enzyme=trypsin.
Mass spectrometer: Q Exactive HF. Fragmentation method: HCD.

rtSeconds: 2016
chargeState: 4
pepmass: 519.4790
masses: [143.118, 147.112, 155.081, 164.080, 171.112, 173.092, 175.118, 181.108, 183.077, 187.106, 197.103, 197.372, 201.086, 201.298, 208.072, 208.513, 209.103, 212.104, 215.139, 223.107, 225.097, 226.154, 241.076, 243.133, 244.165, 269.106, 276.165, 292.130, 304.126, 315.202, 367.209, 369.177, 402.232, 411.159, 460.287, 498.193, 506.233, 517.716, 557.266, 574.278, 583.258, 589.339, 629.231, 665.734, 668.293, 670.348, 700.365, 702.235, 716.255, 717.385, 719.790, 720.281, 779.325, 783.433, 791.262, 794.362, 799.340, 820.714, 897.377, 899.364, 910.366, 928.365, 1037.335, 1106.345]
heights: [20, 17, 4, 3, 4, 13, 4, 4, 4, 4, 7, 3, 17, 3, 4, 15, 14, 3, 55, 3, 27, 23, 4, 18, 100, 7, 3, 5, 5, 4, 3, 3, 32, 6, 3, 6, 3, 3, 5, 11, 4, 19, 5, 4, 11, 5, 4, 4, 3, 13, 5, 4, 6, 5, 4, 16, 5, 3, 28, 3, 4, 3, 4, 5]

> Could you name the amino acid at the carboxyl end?
K, lysine.

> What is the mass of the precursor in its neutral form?
Neutral mass: 2073.887 Da; formula: (m/z − 1.00728) × 4.

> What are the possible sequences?
LEAVSHASDMHCGYGDSAPK - secure, 99%

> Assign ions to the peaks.
y(1) (147.11), y(2) (244.17), y(3) (315.20), y(4) (402.23), y(6) (574.28), y(7)²⁺ (369.18), y(8) (794.36), y(9) (897.38), y(10)²⁺ (517.72), y(14)²⁺ (719.79), b(2) (243.13), y(2)-H2O (226.15), y(6)-NH3 (557.27), y(15)-H2O²⁺ (779.33), a(2) (215.14), int(AV-CO) (143.12), int(AV) (171.11), int(EA-CO) (173.09), int(HA-CO) (181.11), int(EA-H2O) (183.08), int(VS) (187.11), int(SH-CO) (197.10), int(EA) (201.09), int(HA) (209.10), int(SH) (225.10), int(HC) (241.08), int(MH) (269.11), int(HASD) (411.16)

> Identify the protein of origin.
Adenylyl cyclase-associated protein (CAP1, A0ABI8AJ08), residues 22 to 41.

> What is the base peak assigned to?
m/z 244.165 = y(2); the last 2 residues (PK), charge 1+.

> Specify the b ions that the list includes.
b2.

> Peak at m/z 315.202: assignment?
At m/z 315.202: y(3), corresponding to the last 3 residues (APK), charge 1+.